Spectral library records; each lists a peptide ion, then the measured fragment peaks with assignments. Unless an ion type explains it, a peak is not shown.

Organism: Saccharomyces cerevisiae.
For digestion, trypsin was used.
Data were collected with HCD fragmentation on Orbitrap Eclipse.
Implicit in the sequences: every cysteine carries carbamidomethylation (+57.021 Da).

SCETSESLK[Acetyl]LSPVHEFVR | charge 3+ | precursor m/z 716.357
175.119|49 "y(1)";220.076|14 "a(2)";248.071|42 "b(2)";371.230|18 "int. SLK[Acetyl]";485.761|14 "y(8)++";
627.354|21 "y(10)++";687.358|21 "y(5)";727.413|19 "y(12)++";835.450|17 "y(14)++";883.479|85 "y(7)";
941.486|15 "y(16)-H2O++";970.512|100 "y(8)";1083.596|62 "y(9)";1253.703|33 "y(10)"
Confidence: 0.99

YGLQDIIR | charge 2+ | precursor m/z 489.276
136.076|91 "immonium Y";158.093|10 "y(1)-NH3";175.119|100 "y(1)";221.093|19 "b(2)";401.288|19 "y(3)";
516.315|32 "y(4)";627.348|12 "y(5)-NH3";644.374|63 "y(5)";757.457|21 "y(6)";814.479|76 "y(7)"
Confidence: 0.99